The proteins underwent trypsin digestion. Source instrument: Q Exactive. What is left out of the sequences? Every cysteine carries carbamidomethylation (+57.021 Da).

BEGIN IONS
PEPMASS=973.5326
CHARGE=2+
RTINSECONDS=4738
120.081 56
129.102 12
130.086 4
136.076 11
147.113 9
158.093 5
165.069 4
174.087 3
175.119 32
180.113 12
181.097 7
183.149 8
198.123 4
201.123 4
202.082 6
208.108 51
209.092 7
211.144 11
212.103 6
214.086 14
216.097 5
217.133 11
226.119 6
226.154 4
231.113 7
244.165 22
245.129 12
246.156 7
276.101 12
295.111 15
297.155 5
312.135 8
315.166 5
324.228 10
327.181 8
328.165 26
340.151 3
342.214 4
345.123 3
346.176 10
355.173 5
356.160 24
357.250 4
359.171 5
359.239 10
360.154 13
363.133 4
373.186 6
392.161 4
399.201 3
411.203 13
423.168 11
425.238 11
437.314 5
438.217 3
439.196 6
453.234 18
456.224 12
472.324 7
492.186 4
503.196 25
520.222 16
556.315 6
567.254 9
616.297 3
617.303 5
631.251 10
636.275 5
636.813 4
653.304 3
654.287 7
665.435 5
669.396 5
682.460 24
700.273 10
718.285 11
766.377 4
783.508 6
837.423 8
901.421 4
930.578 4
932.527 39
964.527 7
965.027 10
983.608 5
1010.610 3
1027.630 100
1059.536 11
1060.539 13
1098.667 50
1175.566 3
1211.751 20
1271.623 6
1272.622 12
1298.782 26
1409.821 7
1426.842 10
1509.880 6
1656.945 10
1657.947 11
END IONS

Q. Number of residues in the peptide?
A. Its length is 17 residues.

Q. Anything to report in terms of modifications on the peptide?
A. Yes, the peptide has oxidation on M4.

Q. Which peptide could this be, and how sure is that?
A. QPFM(+15.99)QSLAPFTPIILAR (prob. 99%)

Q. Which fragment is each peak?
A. y9 (1027.630), immonium F (120.081), b2-H2O (208.108), y10 (1098.667), y1 (175.119), internal-PFT-H2O (328.165), y12 (1298.782), b4-NH3 (503.196), b3-NH3 (356.160), y6 (682.460), y11 (1211.751), b4 (520.222), internal-FM(+15.99) (295.111), internal-PF (245.129), internal-M(+15.99)Q (276.101), b4-CH4SO (456.224), b6-NH3 (718.285), internal-PF-CO (217.133), y15-CH4SO isotope (1657.947), internal-FM(+15.99)Q (423.168), internal-PI (211.144), b5-NH3 (631.251), y13 (1426.842), internal-PII (324.228), internal-PFT (346.176), y15-CH4SO (1656.945), precursor-NH3²⁺ (965.027), y3 (359.239), internal-PI-CO (183.149), b2-NH3 (209.092), y2 (246.156), y13-NH3 (1409.821), y4 (472.324), precursor-H2O²⁺ (964.527), y14-CH4SO (1509.880), y7 (783.508), b3 (373.186), b2 (226.119), internal-PFTPI (556.315), b3-H2O (355.173), y1-NH3 (158.093), internal-QS (216.097), internal-PFTPII (669.396), y6-NH3 (665.435), internal-PIIL (437.314), a2 (198.123), internal-M(+15.99)QS (363.133), internal-PFM(+15.99) (392.161), y8 (930.578), internal-SL (201.123), b8-H2O (901.421), y3-NH3 (342.214), y9-NH3 (1010.610), internal-M(+15.99)QS-H2O (345.123)

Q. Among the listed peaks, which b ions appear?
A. b2, b3 and b4.

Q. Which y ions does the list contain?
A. y1, y2, y3, y4, y6, y7, y8, y9, y10, y11, y12 and y13.